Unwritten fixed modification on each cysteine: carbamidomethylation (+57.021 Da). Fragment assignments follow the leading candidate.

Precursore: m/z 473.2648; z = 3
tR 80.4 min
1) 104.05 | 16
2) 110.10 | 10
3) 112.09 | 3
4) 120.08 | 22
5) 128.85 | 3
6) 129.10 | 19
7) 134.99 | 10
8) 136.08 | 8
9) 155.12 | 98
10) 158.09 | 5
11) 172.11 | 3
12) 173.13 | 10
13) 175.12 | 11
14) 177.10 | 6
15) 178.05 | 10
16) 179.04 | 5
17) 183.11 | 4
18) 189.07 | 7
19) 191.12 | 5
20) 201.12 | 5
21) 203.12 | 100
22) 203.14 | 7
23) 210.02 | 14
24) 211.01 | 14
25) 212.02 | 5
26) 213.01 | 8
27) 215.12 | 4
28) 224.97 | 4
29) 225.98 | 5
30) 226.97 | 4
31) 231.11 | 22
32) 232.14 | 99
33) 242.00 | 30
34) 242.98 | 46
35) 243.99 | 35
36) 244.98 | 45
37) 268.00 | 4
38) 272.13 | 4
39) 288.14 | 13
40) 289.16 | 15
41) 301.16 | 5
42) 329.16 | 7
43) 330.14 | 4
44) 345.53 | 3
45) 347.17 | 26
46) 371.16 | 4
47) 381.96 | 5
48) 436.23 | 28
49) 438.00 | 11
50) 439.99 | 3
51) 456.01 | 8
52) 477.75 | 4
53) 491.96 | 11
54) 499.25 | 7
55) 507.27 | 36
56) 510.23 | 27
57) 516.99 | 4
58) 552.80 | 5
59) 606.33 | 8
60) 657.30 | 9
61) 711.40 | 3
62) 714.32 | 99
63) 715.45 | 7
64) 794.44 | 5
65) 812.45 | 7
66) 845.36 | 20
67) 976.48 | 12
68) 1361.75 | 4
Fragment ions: {"R-NH3 immonium": 112.09, "F immonium": 120.08, "y1-NH3": 158.09, "a2": 173.13, "y1": 175.12, "b2-H2O": 183.11, "b2": 201.12, "y2-NH3": 215.12, "y2": 232.14, "y3-NH3": 272.13, "y3": 289.16, "int(PDGT)": 371.16, "y4": 436.23, "y5": 507.27, "y11^2": 552.80, "y6": 606.33, "b7": 711.40, "b8-H2O": 794.44, "b8": 812.45, "y10": 976.48}
Best hit: VTIKPDGTVAFGGR (very high, 99%)
PTMs: none
Formula: C63H104N18O19
Calculated mass: 1416.7725 Da
Error: +0.0 ppm
Intensity explained: 26%
Backbone bonds with an ion: 10 of 13
Residues the ladder does not order: V1-T2, P5-G7

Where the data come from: The study's record names Leishmania tarentolae and Trypanosoma cruzi cruzi. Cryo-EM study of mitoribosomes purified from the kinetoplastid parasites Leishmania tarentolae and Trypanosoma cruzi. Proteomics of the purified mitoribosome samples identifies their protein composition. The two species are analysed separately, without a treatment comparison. Digestion enzyme: trypsin. Acquisition instrument: Q Exactive.